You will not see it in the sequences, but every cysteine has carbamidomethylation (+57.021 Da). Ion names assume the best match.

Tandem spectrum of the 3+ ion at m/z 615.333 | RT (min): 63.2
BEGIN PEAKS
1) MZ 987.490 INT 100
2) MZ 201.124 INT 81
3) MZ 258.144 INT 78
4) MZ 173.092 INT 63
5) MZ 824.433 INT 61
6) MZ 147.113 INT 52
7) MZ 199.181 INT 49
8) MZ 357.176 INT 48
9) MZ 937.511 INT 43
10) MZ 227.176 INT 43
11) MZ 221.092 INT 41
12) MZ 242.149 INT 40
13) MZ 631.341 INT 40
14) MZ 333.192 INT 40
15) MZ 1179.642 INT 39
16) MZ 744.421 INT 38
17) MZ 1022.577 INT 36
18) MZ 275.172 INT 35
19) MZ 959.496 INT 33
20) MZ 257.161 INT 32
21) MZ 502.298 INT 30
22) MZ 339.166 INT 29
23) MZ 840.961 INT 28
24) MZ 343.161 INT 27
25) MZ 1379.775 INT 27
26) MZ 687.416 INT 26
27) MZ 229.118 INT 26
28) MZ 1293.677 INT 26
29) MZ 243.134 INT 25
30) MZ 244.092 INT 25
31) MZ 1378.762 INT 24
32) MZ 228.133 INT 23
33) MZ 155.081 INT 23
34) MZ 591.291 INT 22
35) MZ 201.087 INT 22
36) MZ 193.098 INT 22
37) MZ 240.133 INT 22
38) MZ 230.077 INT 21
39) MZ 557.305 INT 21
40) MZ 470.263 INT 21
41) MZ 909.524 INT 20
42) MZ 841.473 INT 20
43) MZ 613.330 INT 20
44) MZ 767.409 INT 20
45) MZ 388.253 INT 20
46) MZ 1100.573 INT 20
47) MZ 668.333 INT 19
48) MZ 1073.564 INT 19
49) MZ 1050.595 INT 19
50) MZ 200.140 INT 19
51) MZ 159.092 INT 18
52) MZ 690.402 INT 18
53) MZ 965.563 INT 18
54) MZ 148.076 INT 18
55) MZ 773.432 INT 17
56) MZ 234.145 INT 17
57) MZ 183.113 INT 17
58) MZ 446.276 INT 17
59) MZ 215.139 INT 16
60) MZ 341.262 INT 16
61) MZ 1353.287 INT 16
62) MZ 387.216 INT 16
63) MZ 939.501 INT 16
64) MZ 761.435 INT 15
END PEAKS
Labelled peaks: [(147.113, "y1 +K"), (275.172, "y2 +Q"), (388.253, "y3 +L"), (502.298, "y4 +N"), (631.341, "y5 +E"), (744.421, "y6 +I"), (840.961, "y15²⁺"), (221.092, "b2 +YG"), (591.291, "b5 +VDR"), (987.490, "b9"), (1100.573, "b10 +L"), (257.161, "y2-H2O"), (258.144, "y2-NH3"), (613.330, "y5-H2O"), (193.098, "a2"), (959.496, "a9"), (339.166, "internal-IEN-H2O"), (357.176, "internal-IEN"), (470.263, "internal-LIEN")]
Best hit: YGVDRPLGELIENLQK (99%)
Molecular formula: C82H134N22O26; Calculated monoisotopic mass: 1842.9840 Da; Explained intensity: 37%; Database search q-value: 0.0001; From protein: V-type proton ATPase subunit C (MMYC01_208861, A0A175VV73); Location: 112-127; Stretches of unproven order: V3-R5, P6-E9

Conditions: Taxonomy: Madurella mycetomatis. Conditions of this sample: strain: MM55; material: mycelia; treatment: iron limitation; time: 7 days; medium: iron-deplete yeast nitrogen base with glucose and glutamine, pH 6.5; extract: SDS lysate, FASP tryptic digest. Peptides were produced with trypsin as the protease. The mass spectrometer used was Q Exactive, with HCD as the fragmentation method.